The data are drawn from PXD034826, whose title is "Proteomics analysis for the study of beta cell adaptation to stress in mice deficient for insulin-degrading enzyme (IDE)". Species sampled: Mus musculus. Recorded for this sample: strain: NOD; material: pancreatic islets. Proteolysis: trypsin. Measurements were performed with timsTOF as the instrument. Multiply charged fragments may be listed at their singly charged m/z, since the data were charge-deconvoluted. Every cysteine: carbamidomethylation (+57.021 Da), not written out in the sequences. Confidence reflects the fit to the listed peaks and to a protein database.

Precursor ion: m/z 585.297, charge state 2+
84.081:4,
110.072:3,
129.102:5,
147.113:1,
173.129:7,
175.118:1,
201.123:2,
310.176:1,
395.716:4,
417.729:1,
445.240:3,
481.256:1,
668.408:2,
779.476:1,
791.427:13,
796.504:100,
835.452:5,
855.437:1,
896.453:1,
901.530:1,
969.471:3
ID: TVNSVSHPGSGK (fairly confident)
Modifications: none
Chemical formula: C48H80N16O18
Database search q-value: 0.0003
Source protein: Treacle protein (Tcof1, O08784)
Neutral mass: 1168.579 Da
Order taken from the database: T1-V2, S4-H7, P8-G11
Peak assignments: 147.113: y(1), 445.240: y(5), 855.437: y(9), 969.471: y(10), 201.123: b(2), 129.102: y(1)-H2O, 173.129: a(2), 84.081: immonium K-NH3, 110.072: immonium H